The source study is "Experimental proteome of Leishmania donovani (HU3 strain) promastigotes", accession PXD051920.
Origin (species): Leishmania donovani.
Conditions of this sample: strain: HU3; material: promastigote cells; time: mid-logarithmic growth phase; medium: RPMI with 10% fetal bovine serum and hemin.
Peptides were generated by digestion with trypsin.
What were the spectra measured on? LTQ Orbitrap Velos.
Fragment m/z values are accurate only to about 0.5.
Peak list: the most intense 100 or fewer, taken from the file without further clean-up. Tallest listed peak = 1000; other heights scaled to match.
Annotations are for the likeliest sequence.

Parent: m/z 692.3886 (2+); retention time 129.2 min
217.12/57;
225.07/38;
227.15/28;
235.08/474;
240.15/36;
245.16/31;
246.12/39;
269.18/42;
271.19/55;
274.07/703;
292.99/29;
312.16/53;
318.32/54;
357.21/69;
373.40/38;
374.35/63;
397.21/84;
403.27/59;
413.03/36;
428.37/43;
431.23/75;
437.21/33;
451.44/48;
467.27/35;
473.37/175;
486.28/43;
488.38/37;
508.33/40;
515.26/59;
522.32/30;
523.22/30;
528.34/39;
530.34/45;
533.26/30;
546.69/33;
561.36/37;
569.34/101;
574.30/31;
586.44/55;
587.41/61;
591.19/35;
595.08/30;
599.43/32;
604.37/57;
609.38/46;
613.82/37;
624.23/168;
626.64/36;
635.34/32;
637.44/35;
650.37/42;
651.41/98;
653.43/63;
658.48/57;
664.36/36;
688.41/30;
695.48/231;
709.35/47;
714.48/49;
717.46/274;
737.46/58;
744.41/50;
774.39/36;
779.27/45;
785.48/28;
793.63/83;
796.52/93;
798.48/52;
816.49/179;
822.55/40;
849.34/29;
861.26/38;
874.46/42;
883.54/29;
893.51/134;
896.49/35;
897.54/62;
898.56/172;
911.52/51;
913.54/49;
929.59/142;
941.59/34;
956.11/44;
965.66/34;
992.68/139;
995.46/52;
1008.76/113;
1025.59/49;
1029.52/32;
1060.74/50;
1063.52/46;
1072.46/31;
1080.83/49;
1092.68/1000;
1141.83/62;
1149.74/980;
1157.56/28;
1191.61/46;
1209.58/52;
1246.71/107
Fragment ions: 374.35 y3, 473.37 y4, 586.44 y5, 717.46 y6, 816.49 y7, 929.59 y8, 1092.68 y9, 1149.74 y10, 1246.71 y11, 624.23 y11^2+, 235.08 b2, 798.48 b7, 911.52 b8, 357.21 y3-NH3, 569.34 y5-NH3, 217.12 b2-H2O, 274.07 b3-H2O, 437.21 b4-H2O, 893.51 b8-H2O, 992.68 b9-H2O, 1063.52 b10-H2O, 1191.61 b11-H2O, 883.54 a8
Best hit: HPGYLVMLVAQR (confidence 0.99)
Mods: none | Molecular formula: C63H102N18O15S | Mass error: +9.7 ppm | Explained intensity: 57% | Cleavages seen: 9 of 11 | Protein match: 40S ribosomal protein S7 (CGC20_4385, A0A3S7WNJ7) | Protein's organism: Leishmania donovani | Precursor neutral mass: 1382.763 Da